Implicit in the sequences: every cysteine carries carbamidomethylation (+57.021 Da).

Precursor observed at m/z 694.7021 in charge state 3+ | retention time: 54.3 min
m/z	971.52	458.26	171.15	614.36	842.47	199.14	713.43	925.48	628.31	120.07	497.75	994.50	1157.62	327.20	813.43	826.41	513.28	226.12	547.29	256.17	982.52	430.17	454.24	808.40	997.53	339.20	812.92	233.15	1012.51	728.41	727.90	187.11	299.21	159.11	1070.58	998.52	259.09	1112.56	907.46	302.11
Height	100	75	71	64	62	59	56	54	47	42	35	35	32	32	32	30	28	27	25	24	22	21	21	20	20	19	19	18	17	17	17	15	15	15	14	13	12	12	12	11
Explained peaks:
120.07: y1 +T
233.15: y2 +I
458.26: y4 +PQ
614.36: y5 +R
713.43: y6 +V
842.47: y7 +E
971.52: y8 +E
1070.58: y9 +V
1157.62: y10 +S
727.90: y13^2 +PTV
199.14: b2 +VV
256.17: b3 +G
327.20: b4 +A
513.28: b5 +W
628.31: b6 +D
826.41: b8 +PT
925.48: b9 +V
1012.51: b10 +S
812.92: b15^2
808.40: b8-H2O
907.46: b9-H2O
994.50: b10-H2O
171.15: a2
299.21: a4
159.11: int. VS-CO
187.11: int. VS
226.12: int. PQ
259.09: int. EE
302.11: int. WD
339.20: int. PQI
430.17: int. GAWD
813.43: b15^2+i
Rank 1: VVGAWDPTVSVEEVRPQIT
ID confidence: 0.99
Formula: C93H148N24O30
Theoretical neutral mass: 2081.0793 Da
Precursor mass error: +2.5 ppm
Intensity explained: 87%
Bond coverage: 15 of 18
From protein: Glutathione peroxidase 7 (GPX7, Q96SL4)
Neutral mass: 2081.084 Da
Stretches of unproven order: P7-T8, P16-Q17

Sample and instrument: Sample origin: Homo sapiens. Fragmentation method: HCD.